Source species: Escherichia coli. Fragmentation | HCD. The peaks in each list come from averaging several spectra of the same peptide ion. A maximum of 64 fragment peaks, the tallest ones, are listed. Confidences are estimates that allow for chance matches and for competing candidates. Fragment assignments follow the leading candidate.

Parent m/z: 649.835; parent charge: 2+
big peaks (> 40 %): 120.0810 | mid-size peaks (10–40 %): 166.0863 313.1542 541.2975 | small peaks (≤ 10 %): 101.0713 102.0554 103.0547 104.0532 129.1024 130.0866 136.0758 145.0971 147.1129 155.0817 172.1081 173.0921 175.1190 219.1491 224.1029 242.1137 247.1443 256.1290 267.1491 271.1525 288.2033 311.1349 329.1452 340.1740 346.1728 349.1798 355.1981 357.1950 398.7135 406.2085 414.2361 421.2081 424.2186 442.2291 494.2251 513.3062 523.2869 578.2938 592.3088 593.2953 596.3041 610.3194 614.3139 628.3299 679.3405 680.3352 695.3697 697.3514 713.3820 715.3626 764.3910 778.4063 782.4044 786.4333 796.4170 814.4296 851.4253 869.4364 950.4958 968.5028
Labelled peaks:
y1 +F 166.0863
y2 +F 313.1542
b2 +TA 173.0921
b7 614.3139
b8 +V 713.3820
b2-H2O 155.0817
b7-H2O 596.3041
b8-H2O 695.3697
b9-H2O 782.4044
b10-H2O 869.4364
b11-H2O 968.5028
a2 145.0971
VF-CO internal 219.1491
PGS-H2O internal 224.1029
PGS internal 242.1137
VF internal 247.1443
PGSS internal 329.1452
SSVF internal 421.2081
PGSSL internal 442.2291
PGSSLV internal 541.2975
immonium F 120.0810
Leading candidate: TAPGSSLVSSVFF
Confidence in the match: 90%
Modifications: none
Calculated monoisotopic mass: 1297.6554 Da
Matched intensity: 67%
Backbone bonds with an ion: 5 of 12
Protein: Phosphate acetyltransferase (pta, P0A9M8)
Protein's organism: Escherichia coli